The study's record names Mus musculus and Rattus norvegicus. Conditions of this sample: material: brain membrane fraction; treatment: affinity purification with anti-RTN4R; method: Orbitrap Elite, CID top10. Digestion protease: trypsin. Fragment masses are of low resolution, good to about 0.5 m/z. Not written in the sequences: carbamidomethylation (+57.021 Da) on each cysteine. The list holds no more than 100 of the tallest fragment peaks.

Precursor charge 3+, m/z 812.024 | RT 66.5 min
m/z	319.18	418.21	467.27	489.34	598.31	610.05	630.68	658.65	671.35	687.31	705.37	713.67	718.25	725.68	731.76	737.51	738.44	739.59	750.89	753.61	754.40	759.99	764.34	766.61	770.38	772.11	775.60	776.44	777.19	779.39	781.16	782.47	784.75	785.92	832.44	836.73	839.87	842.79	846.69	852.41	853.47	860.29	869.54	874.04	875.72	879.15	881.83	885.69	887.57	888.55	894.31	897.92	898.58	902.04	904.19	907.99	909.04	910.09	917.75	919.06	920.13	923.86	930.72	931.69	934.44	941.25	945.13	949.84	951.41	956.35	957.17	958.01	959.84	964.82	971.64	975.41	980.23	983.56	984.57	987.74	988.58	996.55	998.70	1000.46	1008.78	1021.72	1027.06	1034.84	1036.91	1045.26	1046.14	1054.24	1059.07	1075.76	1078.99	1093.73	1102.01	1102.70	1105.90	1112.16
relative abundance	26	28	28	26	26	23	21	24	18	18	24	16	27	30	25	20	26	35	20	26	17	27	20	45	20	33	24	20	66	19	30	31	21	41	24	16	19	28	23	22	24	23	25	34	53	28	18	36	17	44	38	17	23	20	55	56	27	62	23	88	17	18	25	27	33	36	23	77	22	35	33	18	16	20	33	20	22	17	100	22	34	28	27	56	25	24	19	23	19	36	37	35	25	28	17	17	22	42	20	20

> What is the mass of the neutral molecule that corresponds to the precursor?
Evaluating 3 × (m/z − 1.00728) gives 2433.050 Da.

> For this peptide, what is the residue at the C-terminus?
Arginine (R).

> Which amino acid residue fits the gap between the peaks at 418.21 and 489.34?
For a gap of 71.13, the match is alanine (A), with residue mass 71.04.

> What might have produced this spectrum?
1. (pyro)-QILEMSAEEDNLEEDDTAVSGR [almost certain]

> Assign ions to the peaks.
319.18 is y3, 418.21 is y4, 489.34 is y5, 705.37 is y7, 775.60 is y14^2, 839.87 is y15^2, 875.72 is y16^2, 919.06 is y17^2, 984.57 is y18^2, 467.27 is b4, 598.31 is b5, 1102.01 is b20^2

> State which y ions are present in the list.
y3, y4, y5, y7, y14, y15, y16, y17 and y18.

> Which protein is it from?
Protein bassoon (Bsn, O88737, Mus musculus), residues 860 to 881; it is shared, with other genes numbering 1.

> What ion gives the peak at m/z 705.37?
The peak at m/z 705.37 is the ion y7, which here means the last 7 residues (DTAVSGR), charge 1+.